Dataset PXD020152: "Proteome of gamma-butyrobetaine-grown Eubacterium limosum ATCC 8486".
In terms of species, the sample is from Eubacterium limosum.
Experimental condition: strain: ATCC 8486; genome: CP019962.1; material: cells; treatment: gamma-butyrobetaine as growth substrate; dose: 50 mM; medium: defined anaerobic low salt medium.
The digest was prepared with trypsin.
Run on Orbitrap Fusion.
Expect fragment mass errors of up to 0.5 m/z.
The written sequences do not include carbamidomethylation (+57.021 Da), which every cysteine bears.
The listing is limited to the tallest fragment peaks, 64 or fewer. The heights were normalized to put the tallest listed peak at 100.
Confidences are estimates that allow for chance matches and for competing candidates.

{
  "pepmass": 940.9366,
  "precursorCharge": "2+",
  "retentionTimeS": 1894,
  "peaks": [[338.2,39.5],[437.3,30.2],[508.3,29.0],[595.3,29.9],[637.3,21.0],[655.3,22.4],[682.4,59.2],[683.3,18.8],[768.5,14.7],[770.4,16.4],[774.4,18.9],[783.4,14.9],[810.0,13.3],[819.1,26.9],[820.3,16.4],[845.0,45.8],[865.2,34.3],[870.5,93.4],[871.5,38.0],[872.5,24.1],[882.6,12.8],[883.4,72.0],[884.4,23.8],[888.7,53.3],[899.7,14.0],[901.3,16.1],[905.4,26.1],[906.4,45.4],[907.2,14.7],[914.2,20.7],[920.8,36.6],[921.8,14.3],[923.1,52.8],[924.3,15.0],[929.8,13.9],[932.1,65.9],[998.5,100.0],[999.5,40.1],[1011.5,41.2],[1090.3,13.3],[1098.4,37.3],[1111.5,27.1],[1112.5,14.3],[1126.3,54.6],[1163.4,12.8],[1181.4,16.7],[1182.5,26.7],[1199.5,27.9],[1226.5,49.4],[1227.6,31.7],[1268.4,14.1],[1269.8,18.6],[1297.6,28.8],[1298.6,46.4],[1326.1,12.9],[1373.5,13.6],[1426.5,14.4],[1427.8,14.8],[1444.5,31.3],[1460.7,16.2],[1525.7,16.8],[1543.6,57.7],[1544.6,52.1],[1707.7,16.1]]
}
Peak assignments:
mz,ion
338.2,y2
437.3,y3
508.3,y4
595.3,y5
682.4,y6
783.4,y7
870.5,y8
998.5,y9
1111.5,y10
1226.5,y11
1297.6,y12
1460.7,y13
774.4,y14^2
810.0,y15^2
655.3,b6
770.4,b7
883.4,b8
1011.5,b9
1098.4,b10
1199.5,b11
1373.5,b13
1444.5,b14
1543.6,b15
637.3,b6-18
1181.4,b11-18
1182.5,b11-17
1268.4,b12-18
1426.5,b14-18
1525.7,b15-18
932.1,prec-18^2
683.3,y6 13C
871.5,y8 13C
884.4,b8 13C
999.5,y9 13C
1112.5,y10 13C
1227.6,y11 13C
1544.6,b15 13C
Best candidate: DFASYADIQSTSSAVYR (confidence 0.99)
Mods: none; Elemental formula: C82H121N21O30; Monoisotopic mass: 1879.8588 Da; Intensity explained: 65%; Cleavages seen: 14 of 16; Residues whose order the peaks leave open: D1-F2, Y16-R17